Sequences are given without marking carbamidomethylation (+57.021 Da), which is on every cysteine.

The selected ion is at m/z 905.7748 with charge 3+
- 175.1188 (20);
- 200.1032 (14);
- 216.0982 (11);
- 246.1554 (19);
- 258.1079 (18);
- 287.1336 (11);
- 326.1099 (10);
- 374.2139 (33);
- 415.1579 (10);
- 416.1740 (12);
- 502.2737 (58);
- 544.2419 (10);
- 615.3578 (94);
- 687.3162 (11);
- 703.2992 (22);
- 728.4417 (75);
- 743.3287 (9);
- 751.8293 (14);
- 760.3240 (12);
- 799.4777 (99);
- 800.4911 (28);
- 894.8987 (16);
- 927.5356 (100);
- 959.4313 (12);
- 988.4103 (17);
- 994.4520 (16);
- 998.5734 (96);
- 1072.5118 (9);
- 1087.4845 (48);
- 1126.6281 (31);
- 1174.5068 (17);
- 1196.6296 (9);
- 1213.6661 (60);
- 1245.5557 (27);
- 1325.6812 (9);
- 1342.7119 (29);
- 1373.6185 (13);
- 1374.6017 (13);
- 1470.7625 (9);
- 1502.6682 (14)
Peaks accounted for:
ion	m/z
y8	927.5356
y7	799.4777
y9	998.5734
y5	615.3578
y6	728.4417
y11	1213.6661
y4	502.2737
b13	1087.4845
y3	374.2139
y10	1126.6281
y12	1342.7119
b15	1245.5557
y1	175.1188
y2	246.1554
QE internal	258.1079
b12	988.4103
b14	1174.5068
b22²⁺	994.4520
b20²⁺	894.8987
AQ internal	200.1032
b17²⁺	751.8293
b17	1502.6682
b16	1373.6185
SQ internal	216.0982
b9	687.3162
SAQ internal	287.1336
b6	415.1579
b5-H2O	326.1099
b13²⁺	544.2419
y13	1470.7625
b17-NH3²⁺	743.3287
y12-NH3	1325.6812
y11-NH3	1196.6296
Best candidate: GGGGDAGSKGP(ox)MVSAQESQAQAILQQAR [fair, 65%]; GGGGDAGSKGPM(ox)VSAQESQAQAILQQAR [speculative, 30%]
Protein: Collagen alpha-1(V) chain (Col5a1, Q9JI03) | Position in protein: 529-556 | Organism: Rattus norvegicus | Neutral mass: 2714.303 Da

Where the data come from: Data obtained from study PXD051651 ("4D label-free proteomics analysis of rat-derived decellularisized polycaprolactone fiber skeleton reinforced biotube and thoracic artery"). Biological source: Rattus norvegicus. Sample details: material: decellularized polycaprolactone fiber reinforced biotube. Digestion was done with trypsin. These are HCD spectra acquired on Orbitrap Fusion.